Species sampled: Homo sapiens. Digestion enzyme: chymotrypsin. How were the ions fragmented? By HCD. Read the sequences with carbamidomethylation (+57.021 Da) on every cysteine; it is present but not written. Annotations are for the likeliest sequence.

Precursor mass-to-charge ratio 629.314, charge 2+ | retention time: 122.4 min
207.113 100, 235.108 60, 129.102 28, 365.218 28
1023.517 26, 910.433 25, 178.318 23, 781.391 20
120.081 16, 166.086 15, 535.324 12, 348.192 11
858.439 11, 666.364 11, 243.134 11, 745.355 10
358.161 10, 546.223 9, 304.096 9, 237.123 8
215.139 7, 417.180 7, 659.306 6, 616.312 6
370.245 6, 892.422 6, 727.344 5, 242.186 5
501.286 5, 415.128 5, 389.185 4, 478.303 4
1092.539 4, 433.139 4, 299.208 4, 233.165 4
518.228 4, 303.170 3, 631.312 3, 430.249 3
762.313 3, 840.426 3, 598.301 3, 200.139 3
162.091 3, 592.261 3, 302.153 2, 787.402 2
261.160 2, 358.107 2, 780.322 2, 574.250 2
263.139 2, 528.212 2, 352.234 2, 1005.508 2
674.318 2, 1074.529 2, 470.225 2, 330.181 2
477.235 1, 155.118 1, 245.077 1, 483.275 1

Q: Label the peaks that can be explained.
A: 120.081 imm. F; 166.086 y1; 200.139 internal KA; 207.113 a2; 215.139 internal LE-CO; 233.165 internal FL-CO; 235.108 b2; 237.123 y2; 242.186 internal LK; 243.134 internal LE; 245.077 internal ED; 261.160 internal FL; 299.208 internal GLK; 302.153 internal MGL; 304.096 internal DMG; 330.181 b3-H2O; 348.192 b3; 358.161 internal LED; 365.218 y3; 370.245 internal GLKA; 417.180 internal DMGL; 430.249 internal MGLK; 433.139 internal EDMG; 477.235 b4; 478.303 y4; 535.324 y5; 574.250 b5-H2O; 592.261 b5; 666.364 y6; 762.313 b7-H2O; 780.322 b7; 781.391 y7; 892.422 y8-H2O; 910.433 y8; 1005.508 y9-H2O; 1023.517 y9; 1074.529 b10-H2O; 1092.539 b10

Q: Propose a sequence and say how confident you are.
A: SFLEDMGLKAF (prob. 99%)

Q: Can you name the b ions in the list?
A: b2, b3, b4, b5, b7 and b10.

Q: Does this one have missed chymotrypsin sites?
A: 3 missed, following F2, L3 and L8.

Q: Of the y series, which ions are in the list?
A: y1, y2, y3, y4, y5, y6, y7, y8 and y9.